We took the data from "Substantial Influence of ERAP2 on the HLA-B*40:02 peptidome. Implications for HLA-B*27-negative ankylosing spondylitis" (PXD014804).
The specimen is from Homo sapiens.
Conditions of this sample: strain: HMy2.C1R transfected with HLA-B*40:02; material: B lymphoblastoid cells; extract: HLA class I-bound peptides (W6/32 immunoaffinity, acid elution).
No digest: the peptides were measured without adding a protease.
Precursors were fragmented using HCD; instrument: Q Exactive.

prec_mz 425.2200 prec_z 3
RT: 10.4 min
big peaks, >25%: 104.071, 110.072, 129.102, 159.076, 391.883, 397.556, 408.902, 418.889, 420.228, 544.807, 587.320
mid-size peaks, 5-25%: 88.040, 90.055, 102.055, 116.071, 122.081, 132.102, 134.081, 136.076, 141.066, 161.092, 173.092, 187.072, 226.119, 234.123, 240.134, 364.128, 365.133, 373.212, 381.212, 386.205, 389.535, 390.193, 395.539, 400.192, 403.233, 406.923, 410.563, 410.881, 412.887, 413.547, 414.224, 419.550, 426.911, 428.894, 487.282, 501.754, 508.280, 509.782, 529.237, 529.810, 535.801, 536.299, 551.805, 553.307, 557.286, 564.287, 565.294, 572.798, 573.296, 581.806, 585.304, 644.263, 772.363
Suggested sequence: RENEDKVNKAA (fairly confident)
PTMs: none | Explained intensity: 15% | Bond coverage: 7 of 10 | Protein match: Protein-associating with the carboxyl-terminal domain of ezrin (SCYL3, Q8IZE3)
Annotated peaks: 88.04 (Imm-D), 90.06 (y1), 102.06 (Imm-E), 161.09 (y2), 373.21 (y7 2+), 386.21 (y4-NH3), 400.19 (b3), 403.23 (y4), 419.55 (precursor-NH3 3+), 529.24 (b4), 557.29 (b9 2+), 644.26 (b5), 772.36 (b6)